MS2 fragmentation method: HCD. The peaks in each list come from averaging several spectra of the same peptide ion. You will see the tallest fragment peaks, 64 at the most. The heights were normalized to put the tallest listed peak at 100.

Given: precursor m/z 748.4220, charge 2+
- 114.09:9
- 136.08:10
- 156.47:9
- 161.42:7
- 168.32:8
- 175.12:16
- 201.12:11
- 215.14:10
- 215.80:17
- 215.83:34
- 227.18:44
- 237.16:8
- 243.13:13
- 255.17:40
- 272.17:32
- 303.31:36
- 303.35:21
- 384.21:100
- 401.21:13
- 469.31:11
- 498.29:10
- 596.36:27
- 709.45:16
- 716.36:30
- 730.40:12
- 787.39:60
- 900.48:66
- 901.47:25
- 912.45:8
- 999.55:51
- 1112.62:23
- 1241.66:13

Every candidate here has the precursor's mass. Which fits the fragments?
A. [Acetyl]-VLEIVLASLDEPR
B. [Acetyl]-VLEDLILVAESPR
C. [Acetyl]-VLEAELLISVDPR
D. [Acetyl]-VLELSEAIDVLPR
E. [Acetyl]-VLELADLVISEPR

Answer: A
Matched b and y ions stand at 13 for A, 6 for B, 6 for C, 7 for D and 8 for E.

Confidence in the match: almost certain
Fragment matches: 175.12 y1 | 272.17 y2 | 401.21 y3 | 716.36 y6 | 787.39 y7 | 900.48 y8 | 999.55 y9 | 1112.62 y10 | 1241.66 y11 | 255.17 b2 | 384.21 b3 | 596.36 b5 | 709.45 b6 | 237.16 b2-18 | 114.09 a1 | 227.18 a2 | 201.12 internal SL | 215.14 internal LE-28 | 243.13 internal LE | 901.47 y8 13C